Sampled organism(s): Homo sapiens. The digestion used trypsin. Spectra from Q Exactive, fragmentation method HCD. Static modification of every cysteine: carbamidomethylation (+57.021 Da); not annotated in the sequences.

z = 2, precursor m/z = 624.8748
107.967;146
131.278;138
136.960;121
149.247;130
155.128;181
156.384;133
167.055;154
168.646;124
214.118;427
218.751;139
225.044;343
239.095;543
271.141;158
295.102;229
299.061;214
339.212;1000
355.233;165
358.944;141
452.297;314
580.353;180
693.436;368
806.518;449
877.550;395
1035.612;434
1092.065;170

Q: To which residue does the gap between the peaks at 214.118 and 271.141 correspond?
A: The match is glycine (G): gap 57.023, residue mass 57.021.

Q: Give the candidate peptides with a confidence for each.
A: VNGTAIIQLPSK(+8) - 99%

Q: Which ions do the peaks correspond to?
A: 155.128 y1 | 214.118 b2 | 271.141 b3 | 339.212 y3 | 355.233 int. IIQ | 452.297 y4 | 580.353 y5 | 693.436 y6 | 806.518 y7 | 877.550 y8 | 1035.612 y10

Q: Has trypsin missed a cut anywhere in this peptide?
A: Missed sites: 0.

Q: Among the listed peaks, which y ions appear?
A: y1, y3, y4, y5, y6, y7, y8 and y10.

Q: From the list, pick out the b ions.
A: b2 and b3.